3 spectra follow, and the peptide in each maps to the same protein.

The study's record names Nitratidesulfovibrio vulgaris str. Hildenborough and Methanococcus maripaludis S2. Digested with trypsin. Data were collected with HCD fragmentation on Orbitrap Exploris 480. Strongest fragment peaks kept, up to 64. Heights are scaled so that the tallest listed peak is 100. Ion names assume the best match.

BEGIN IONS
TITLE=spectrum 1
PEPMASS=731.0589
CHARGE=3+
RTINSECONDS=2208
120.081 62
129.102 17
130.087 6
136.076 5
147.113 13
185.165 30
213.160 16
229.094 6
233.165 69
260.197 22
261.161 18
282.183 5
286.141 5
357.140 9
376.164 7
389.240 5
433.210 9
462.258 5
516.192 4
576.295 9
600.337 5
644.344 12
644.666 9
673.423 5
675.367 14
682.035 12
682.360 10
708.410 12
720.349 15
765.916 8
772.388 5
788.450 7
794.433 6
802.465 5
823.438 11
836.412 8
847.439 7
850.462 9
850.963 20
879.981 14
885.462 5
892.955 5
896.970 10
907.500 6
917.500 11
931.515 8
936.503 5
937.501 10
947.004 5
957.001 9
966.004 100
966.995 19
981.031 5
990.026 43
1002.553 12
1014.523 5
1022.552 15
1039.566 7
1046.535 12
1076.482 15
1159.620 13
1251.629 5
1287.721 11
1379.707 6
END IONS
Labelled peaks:
147.113,y1
260.197,y2
462.258,y4
576.295,y5
675.367,y6
788.450,y7
917.500,y8
1046.535,y9
1159.620,y10
1287.721,y11
708.410,y12^2
765.916,y13^2
823.438,y14^2
879.981,y15^2
937.501,y16^2
966.004,y17^2
1022.552,y18^2
682.035,y18^3
261.161,b2
433.210,b4
129.102,y1-18
130.087,y1-17
957.001,y17-18^2
1014.523,b9-18
233.165,a2
286.141,LGD internal
120.081,imm. F
Ranking:
#1 FLGDIDDKKLEEIVNSDLK - 99%
Apparently also in the isolation window: IVSVVTNVKDAEAAYEILEK [z=3] - b2 213.160, y3 389.240, y6 794.433, y8 936.503, y12 1379.707

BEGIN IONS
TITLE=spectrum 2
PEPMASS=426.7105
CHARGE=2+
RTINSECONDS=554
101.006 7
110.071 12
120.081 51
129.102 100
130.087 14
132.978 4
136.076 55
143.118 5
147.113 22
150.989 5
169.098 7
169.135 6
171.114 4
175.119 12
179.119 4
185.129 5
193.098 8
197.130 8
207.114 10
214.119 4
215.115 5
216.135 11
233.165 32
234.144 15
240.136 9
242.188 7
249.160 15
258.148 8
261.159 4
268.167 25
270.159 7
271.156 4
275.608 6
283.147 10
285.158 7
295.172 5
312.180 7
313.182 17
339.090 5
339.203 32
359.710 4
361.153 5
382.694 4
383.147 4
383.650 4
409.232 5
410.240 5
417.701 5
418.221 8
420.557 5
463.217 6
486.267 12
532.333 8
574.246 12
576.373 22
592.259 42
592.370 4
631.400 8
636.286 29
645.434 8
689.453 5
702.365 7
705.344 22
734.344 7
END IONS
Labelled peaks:
147.113,y1
234.144,y2
463.217,y4
592.259,y5
705.344,y6
261.159,b2
129.102,y1-18
130.087,y1-17
216.135,y2-18
574.246,y5-18
233.165,a2
417.701,precursor-18^2
120.081,imm. F
Ranking:
#1 FIENDSK - 98%

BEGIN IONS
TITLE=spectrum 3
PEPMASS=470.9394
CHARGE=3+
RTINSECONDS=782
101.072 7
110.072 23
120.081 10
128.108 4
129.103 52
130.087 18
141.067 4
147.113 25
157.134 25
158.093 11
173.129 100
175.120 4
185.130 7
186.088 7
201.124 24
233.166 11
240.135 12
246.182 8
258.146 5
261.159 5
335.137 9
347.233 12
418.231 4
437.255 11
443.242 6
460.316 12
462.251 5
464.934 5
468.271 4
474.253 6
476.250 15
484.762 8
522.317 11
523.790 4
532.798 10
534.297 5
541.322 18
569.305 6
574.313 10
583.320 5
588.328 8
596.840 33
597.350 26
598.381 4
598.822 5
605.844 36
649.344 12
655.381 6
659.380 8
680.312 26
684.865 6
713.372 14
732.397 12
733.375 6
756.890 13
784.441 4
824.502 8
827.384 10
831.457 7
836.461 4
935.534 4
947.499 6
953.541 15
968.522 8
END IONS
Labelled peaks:
147.113,y1
246.182,y2
347.233,y3
460.316,y4
824.502,y7
953.541,y8
541.322,y9^2
605.844,y10^2
655.381,y11^2
437.255,y11^3
201.124,b2
476.250,b8^2
532.798,b9^2
583.320,b10^2
129.103,y1-18
130.087,y1-17
935.534,y8-18
468.271,y8-18^2
596.840,y10-18^2
523.790,b9-18^2
574.313,b10-18^2
173.129,a2
464.934,precursor-18^3
240.135,EK-18 internal
258.146,EK internal
110.072,imm. H
Ranking:
#1 TVEKENLHITVK - 99%

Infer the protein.
RNA 2',3'-cyclic phosphodiesterase (LigT, Q6LZL3, Methanococcus maripaludis).

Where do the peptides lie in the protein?
TVEKENLHITVK (31-42), FLGDIDDKKLEEIVNSDLK (43-61), FIENDSK (124-130).

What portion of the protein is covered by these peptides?
Sequence coverage: 38/174 residues, 22%.